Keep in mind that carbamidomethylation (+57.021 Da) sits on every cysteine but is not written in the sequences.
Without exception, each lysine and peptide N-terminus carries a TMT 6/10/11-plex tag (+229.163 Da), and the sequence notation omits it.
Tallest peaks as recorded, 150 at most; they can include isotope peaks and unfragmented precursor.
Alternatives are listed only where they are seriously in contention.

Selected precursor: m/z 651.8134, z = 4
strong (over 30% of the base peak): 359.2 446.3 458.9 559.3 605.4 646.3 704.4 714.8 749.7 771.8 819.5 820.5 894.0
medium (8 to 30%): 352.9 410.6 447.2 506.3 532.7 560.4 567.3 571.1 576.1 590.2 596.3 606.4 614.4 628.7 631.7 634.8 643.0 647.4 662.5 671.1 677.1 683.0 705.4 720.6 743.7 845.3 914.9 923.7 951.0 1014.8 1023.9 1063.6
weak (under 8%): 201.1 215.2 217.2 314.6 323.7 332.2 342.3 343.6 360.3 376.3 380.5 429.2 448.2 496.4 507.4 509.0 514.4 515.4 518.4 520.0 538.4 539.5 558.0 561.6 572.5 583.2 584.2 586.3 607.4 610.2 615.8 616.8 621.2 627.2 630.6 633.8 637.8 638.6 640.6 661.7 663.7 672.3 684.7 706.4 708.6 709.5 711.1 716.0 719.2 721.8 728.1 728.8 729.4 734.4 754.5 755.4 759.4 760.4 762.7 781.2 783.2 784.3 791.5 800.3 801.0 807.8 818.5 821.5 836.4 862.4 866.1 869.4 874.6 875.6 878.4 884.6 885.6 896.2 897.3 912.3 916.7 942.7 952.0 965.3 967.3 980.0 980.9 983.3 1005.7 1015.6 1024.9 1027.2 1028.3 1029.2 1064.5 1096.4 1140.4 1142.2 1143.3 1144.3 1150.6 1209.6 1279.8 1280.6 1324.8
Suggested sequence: IYVVDPFSECCMDISLSPSR (prob. 0.99)
Modifications: only the fixed ones
Molecular formula: C110[13C]4H179N26[15N]O36S3
Error: -1.1 ppm
Share of listed intensity explained: 47%
Bond coverage: 13 of 19
Source protein: Insulin receptor substrate 4 (IRS4, O14654)
Residues: 1045-1064
Organism: Homo sapiens
Neutral mass: 2603.224 Da
Matched peaks:
352.9	b4++
359.2	y3
360.3	y3 isotope
446.3	y4
447.2	y4 isotope
458.9	b6++
506.3	b2
507.4	b2 isotope
559.3	y5
560.4	y5 isotope
605.4	b3
606.4	b3 isotope
646.3	y6
647.4	y6 isotope
704.4	b4
705.4	b4 isotope
720.6	b10++
759.4	y7
760.4	y7 isotope
771.8	y13++
819.5	b5
820.5	b5 isotope
845.3	y14++
914.9	b13-H2O++ or b13-NH3++
923.7	b13++
951.0	y16++
1023.9	b15++
1063.6	b7
1064.5	b7 isotope
1150.6	b8

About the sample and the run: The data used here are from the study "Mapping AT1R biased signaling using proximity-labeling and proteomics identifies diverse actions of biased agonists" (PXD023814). Sampled organism(s): Homo sapiens. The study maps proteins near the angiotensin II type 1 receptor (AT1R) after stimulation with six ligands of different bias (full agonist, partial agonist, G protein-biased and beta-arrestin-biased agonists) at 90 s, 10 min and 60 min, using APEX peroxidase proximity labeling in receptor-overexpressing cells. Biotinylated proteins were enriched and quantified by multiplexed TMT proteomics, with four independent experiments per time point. Sample conditions: material: cells (streptavidin-enriched proximity-labeled proteins); genotype: doxycycline-inducible AT1R-APEX overexpression; extract: biotin-streptavidin enrichment; method: TMT multiplexed labeling, Orbitrap. Digested with trypsin. Peptide fragmentation: CID. Fragments were measured at unit resolution, so match them within 0.5 m/z.